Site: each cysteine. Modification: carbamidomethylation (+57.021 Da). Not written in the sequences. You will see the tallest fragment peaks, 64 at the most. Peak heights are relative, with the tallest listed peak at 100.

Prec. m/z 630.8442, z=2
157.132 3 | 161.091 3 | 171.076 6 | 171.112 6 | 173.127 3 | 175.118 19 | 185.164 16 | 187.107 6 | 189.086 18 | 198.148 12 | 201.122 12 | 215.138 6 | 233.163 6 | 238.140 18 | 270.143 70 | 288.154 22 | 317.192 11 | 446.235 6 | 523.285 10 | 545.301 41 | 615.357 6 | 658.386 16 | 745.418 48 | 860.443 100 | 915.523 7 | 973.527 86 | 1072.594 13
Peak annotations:
161.091  a2
171.076  b2-H2O
171.112  internal-VA
173.127  internal-SL-CO
175.118  y1
187.107  internal-SV
189.086  b2
201.122  internal-SL
270.143  b3-H2O
288.154  b3
545.301  y5
658.386  y6
745.418  y7
860.443  y8
973.527  y9
1072.594  y10
Best hit: TSVLDSLAEVAR (confident)
Modified residues: none | Calculated mass: 1259.6721 Da | Mass error: +1.4 ppm | Intensity explained: 83% | Cleavages seen: 7 of 11 | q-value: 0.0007 | Precursor neutral mass: 1259.674 Da | Order taken from the database: T1-S2, A8-A11

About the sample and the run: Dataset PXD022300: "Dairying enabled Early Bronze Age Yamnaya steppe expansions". Ancient dental calculus from individuals of the western Eurasian steppe, from the Eneolithic to the Late Bronze Age, was analysed by shotgun palaeoproteomics. The aim was to detect dietary milk proteins and their animal source, and to test whether dairying began at the start of the Early Bronze Age. Each run is one individual's calculus extract. The sample: organism: Homo sapiens; material: dental calculus (ancient). The sample was digested using trypsin. MS used: Q Exactive HF.